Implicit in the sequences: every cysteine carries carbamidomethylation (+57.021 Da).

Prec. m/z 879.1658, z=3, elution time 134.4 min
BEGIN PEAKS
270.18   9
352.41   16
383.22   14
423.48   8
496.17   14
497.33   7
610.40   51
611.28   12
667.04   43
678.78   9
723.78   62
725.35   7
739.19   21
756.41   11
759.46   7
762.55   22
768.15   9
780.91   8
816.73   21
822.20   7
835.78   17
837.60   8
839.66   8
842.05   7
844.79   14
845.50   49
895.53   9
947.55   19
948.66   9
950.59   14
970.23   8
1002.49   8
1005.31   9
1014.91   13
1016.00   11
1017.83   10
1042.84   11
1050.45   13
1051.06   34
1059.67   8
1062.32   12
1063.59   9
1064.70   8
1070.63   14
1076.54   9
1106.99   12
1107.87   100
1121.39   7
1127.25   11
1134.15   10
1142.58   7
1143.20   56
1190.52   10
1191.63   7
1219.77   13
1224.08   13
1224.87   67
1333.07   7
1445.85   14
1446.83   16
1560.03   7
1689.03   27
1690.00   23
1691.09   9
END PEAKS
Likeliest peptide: [Delta:H(2)C(2)]-DAGLIAGLNVLRIINEPTAAAIAYGL 0.75; or another sequence or form 0.25
Marked peaks:
947.55 → y10+
1076.54 → y11+
1190.52 → y12+
1070.63 → y21++
1127.25 → y22++
270.18 → b3+
383.22 → b4+
496.17 → b5+
950.59 → b10+
1063.59 → b11+
1219.77 → b12+
610.40 → b12++
667.04 → b13++
1445.85 → b14+
723.78 → b14++
1560.03 → b15+
780.91 → b15++
1689.03 → b16+
1051.06 → b21++
1106.99 → b22++
1142.58 → b23++
1224.08 → b24++
1134.15 → b23-NH3++ or b23-H2O++
948.66 → y10+ 13C
1064.70 → b11+ 13C
1191.63 → y12+ 13C
1690.00 → b16+ 13C

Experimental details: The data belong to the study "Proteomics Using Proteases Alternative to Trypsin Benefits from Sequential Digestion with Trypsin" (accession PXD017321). Sampled organism(s): Schizosaccharomyces pombe OY26. Sample details: strain: oy26; material: whole cell lysate; extract: in-gel digest with AspN. The peptides result from digestion with Asp-N. Precursors were fragmented using CID; instrument: LTQ Orbitrap Elite. Fragments were measured at unit resolution, so match them within 0.5 m/z.